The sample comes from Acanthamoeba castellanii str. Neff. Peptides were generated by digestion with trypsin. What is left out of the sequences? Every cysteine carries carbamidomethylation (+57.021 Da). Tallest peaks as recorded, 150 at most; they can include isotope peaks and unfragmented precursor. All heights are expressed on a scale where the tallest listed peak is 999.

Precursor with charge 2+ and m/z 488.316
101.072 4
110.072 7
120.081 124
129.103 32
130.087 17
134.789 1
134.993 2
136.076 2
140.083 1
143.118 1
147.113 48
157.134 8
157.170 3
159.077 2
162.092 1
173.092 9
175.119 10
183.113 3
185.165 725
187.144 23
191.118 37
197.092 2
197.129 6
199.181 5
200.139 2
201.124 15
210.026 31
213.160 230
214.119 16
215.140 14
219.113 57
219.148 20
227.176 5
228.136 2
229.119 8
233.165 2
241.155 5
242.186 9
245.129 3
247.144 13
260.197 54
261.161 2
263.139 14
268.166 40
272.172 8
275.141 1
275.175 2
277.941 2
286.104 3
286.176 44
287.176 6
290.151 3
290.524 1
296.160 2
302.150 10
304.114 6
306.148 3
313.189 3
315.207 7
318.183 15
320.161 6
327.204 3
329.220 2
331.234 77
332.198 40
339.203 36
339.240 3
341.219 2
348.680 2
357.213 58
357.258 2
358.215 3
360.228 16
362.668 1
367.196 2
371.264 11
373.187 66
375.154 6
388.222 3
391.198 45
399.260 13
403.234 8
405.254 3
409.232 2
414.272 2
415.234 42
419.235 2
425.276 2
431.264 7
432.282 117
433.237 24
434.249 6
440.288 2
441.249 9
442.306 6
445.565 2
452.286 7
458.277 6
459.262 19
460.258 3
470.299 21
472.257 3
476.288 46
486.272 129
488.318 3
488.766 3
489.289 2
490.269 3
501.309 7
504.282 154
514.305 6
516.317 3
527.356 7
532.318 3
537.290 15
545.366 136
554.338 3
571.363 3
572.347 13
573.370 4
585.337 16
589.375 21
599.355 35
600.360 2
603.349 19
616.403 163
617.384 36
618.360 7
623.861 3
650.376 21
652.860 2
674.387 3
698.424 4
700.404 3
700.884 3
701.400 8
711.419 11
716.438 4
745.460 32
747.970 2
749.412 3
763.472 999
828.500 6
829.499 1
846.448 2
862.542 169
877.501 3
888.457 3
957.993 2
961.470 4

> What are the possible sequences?
IVFALTAIK
Certainty: very high, 99%

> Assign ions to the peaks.
763.472 y7, 185.165 a2, 213.160 b2, 862.542 y8, 616.403 y6, 545.366 y5, 120.081 immonium F, 432.282 y4, 331.234 y3, 357.213 int. ALTA, 219.113 int. FA, 260.197 y2, 147.113 y1, 286.176 int. ALT, 332.198 int. FAL, 268.166 int. ALT-H2O, 191.118 int. FA-CO, 129.103 y1-H2O, 745.460 y7-H2O, 187.144 int. LT-CO, 219.148 int. VF-CO, 130.087 y1-NH3, 360.228 b3, 318.183 int. VFA, 215.140 int. LT, 247.144 int. VF, 399.260 int. LTAI, 242.186 y2-H2O, 173.092 int. TA, 431.264 b4, 527.356 y5-H2O, 197.129 int. LT-H2O, 698.424 b7-H2O, 716.438 b7, 358.215 int. ALTA 13C, 488.318 precursor²⁺, 414.272 y4-H2O